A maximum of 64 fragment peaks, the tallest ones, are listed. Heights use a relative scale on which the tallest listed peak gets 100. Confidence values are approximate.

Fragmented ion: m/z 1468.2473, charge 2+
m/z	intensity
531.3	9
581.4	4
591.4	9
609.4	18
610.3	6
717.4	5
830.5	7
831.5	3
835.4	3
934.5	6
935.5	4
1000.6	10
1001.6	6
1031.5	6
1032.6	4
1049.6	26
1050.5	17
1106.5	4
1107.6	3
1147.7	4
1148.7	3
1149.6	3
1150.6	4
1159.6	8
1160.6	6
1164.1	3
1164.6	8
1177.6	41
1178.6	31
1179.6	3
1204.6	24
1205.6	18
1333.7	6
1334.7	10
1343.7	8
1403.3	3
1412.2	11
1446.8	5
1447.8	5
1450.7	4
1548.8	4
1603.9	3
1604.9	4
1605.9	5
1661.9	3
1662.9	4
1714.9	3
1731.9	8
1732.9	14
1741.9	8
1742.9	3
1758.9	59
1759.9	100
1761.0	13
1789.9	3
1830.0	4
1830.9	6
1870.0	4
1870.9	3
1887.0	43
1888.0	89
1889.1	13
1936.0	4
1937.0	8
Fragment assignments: 531.3 [y4], 717.4 [y6 +AD], 830.5 [y7 +L], 1000.6 [y9 +GI], 1147.7 [y10 +F], 1204.6 [y11 +G], 1333.7 [y12 +E], 1446.8 [y13 +L], 1604.9 [y15 +GT], 1661.9 [y16 +G], 1758.9 [y17 +P], 1830.0 [y18 +A], 1887.0 [y19 +G], 1164.1 [y23(2+)], 609.4 [b6], 835.4 [b8 +PE], 934.5 [b9 +V], 1049.6 [b10 +D], 1106.5 [b11 +G], 1177.6 [b12 +A], 1731.9 [b18], 1936.0 [b20 +GF], 1741.9 [y17-17], 1870.0 [y19-17], 591.4 [b6-18], 1031.5 [b10-18], 1159.6 [b12-18], 1714.9 [b18-17], 581.4 [a6], 1149.6 [a12], 610.3 [b6 13C], 935.5 [b9 13C], 1050.5 [b10 13C], 1107.6 [b11 13C], 1148.7 [y10 13C], 1178.6 [b12 13C], 1205.6 [y11 13C], 1447.8 [y13 13C], 1605.9 [y15 13C], 1742.9 [y17-17 13C], 1870.9 [y19-17 13C]
Sequence: IHTSGLPEVDGAPGGTLEGFGILADELNR
Assignment confidence: confident
Runners-up: none found
Modifications: none | Elemental formula: C128H203N35O44 | Mass error: +2.6 ppm | Intensity explained: 57% | Cleavages seen: 16 of 28 | Protein match: DUF676 domain-containing protein (KY5_3666, A0A291QB45) | Order not fixed by the main ion series: I1-L6, P7-E8, G15-T16, G21-I22, A24-D25, E26-R29

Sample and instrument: The specimen is from Streptomyces formicae. Conditions of this sample: material: whole-cell biomass; medium: SFM agar; time: 5 days growth. Protease: trypsin. Instrument and fragmentation method: Orbitrap Eclipse, CID. Fragment masses are of low resolution, good to about 0.5 m/z.